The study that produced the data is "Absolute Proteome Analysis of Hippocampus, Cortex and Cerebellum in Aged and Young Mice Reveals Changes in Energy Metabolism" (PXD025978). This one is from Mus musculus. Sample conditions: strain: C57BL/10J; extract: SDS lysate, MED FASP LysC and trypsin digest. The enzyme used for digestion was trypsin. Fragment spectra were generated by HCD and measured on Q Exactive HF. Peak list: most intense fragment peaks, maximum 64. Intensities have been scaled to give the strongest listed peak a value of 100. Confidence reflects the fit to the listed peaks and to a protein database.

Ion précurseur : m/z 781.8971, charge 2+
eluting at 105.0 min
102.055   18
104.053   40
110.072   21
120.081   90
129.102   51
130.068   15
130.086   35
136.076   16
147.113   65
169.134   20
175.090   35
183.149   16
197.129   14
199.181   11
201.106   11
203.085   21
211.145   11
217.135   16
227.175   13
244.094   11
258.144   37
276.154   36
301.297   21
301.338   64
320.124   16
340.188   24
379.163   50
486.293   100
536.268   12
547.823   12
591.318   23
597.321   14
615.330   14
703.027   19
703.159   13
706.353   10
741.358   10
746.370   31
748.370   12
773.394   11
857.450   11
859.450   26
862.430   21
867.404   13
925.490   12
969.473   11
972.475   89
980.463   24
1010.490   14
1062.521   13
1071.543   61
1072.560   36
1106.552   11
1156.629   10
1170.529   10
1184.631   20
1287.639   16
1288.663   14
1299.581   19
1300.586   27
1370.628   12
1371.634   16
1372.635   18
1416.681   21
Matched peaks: y1 +K at 147.113 | y2 +E at 276.154 | y3 +C at 379.163 | y5 +VI at 591.318 | y6 +D at 706.353 | b7 at 857.450 | b8 +D at 972.475 | b9 +V at 1071.543 | b10 +I at 1184.631 | b11 +C at 1287.639 | b12 +E at 1416.681 | y1-H2O at 129.102 | y1-NH3 at 130.086 | y2-H2O at 258.144 | b6-NH3 at 741.358 | a10 at 1156.629 | parent-NH3++ at 773.394 | immonium E at 102.055 | immonium F at 120.081
Putative peptide: (pyro)-QTFERLVDVICEK (prob. 99%)
Elemental formula: C69H111N17O22S
Theoretical neutral mass: 1561.7810 Da
Mass error: -0.9 ppm
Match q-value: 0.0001
Taxon: Mus musculus
Measured neutral mass: 1561.780 Da